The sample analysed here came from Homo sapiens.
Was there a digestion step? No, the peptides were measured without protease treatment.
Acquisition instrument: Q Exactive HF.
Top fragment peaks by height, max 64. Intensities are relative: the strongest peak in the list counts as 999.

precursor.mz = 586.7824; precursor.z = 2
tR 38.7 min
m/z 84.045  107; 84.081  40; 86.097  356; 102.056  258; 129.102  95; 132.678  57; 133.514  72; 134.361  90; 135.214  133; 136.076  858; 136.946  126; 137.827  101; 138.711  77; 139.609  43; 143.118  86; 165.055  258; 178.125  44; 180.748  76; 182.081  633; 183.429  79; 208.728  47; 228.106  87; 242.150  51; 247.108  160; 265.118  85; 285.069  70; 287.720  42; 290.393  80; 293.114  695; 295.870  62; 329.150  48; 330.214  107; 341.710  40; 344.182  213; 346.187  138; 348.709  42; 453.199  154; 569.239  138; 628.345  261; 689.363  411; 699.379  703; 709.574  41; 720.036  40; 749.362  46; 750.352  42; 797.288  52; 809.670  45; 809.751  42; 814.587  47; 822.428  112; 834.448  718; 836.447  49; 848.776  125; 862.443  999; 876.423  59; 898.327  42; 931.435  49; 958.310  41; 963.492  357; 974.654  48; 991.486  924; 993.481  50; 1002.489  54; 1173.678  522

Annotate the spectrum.
182.081 y1 | 242.150 b2 | 628.345 b5 | 699.379 b6 | 862.443 b7 | 991.486 b8 | 293.114 y2-H2O | 834.448 a7 | 963.492 a8 | 84.045 imm(E-H2O) | 86.097 imm(L/I) | 102.056 imm(E) | 136.076 imm(Y)

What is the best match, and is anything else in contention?
IQRTEAYEY (0.99)

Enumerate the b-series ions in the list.
b2, b5, b6, b7 and b8.

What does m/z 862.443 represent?
m/z 862.443 is identified as b7, representing the first 7 residues (IQRTEAY), charge 1+.

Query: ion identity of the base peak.
The ion observed at m/z 862.443 is b7. It represents the first 7 residues (IQRTEAY), charge 1+.

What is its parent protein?
Protein transport protein Sec16A (SEC16A, O15027), residues 1780 to 1788.